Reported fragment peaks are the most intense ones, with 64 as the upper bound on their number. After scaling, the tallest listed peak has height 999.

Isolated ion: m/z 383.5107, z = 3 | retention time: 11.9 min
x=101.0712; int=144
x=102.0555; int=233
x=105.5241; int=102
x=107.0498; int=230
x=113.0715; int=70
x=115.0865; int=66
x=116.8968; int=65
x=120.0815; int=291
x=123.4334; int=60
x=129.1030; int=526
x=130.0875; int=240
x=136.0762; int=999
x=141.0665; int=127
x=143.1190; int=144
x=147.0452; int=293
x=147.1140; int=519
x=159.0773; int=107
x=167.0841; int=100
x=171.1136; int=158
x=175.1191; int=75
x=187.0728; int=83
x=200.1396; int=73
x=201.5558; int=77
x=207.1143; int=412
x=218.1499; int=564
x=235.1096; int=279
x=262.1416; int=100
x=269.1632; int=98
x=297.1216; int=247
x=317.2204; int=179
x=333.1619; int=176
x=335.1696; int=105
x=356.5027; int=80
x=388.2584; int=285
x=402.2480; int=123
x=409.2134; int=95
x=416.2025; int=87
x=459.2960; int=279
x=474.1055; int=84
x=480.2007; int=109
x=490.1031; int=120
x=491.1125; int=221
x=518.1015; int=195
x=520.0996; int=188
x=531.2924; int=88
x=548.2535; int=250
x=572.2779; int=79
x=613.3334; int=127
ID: KGM[Oxidation]M[Oxidation]PYFDK
Probability: 99%
Next best: none found
Mods: oxidation on M3 and oxidation on M4
Chemical formula: C51H77N11O15S2
Calculated mass: 1147.5042 Da
Mass error: +5.3 ppm
Share of listed intensity explained: 38%
Bond coverage: 6 of 8
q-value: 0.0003
Organism: Saccharomyces cerevisiae
Peak labels:
  147.1140 y1
  262.1416 y2
  409.2134 y3
  572.2779 y4
  335.1696 y5²⁺
  333.1619 b3
  167.0841 b3²⁺
  480.2007 b4
  129.1030 y1-H2O
  130.0875 y1-NH3
  269.1632 b3-CH4SO
  416.2025 b4-CH4SO
  120.0815 imm(F)
  136.0762 imm(Y)

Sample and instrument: The sample comes from Saccharomyces cerevisiae. The study screens AMPylated (and phosphorylated) proteins in yeast mitochondria from wild-type cells and cells lacking the SelO-family AMPylase Fmp40. Percoll-purified mitochondria from both strains were analysed label-free, alongside Trx3-myc pull-downs from both backgrounds. A role for Atp16 serine 29 modification in ATP synthase coupling was then tested with point mutants. Recorded for this sample: material: mitochondria; genotype: fmp40 deletion; method: Orbitrap Exploris 480, DDA positive mode. Peptides were generated by digestion with trypsin. Fragment ions were generated by HCD.